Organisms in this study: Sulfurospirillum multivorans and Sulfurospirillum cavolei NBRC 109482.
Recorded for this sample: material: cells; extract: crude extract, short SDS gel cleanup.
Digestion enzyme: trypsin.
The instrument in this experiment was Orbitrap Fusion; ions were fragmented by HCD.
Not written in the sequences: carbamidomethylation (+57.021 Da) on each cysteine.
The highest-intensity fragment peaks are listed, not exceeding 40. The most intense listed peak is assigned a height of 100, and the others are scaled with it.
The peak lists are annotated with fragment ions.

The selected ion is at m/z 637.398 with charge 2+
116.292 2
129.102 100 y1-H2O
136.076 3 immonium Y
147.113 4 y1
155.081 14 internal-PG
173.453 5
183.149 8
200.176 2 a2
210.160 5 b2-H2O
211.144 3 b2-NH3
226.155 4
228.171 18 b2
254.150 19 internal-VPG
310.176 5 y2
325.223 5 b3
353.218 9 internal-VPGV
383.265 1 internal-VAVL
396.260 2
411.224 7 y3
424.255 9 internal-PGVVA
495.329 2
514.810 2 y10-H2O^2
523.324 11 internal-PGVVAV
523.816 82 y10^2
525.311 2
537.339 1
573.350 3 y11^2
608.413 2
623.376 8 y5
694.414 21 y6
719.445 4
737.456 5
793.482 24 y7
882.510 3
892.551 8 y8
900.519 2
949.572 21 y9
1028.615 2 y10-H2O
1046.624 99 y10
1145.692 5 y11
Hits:
#1 KVPGVVAVLTYK (very high)
PTMs: none
Calculated monoisotopic mass: 1272.7806 Da
Explained intensity: 92%
Backbone bonds with an ion: 10 of 11
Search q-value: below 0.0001
Protein: Aldehyde oxidoreductase (SMUL_2101, A0AA86AMD8)
Position in protein: 232-243
Observed mass: 1272.781 Da
Residues whose order the peaks leave open: V8-L9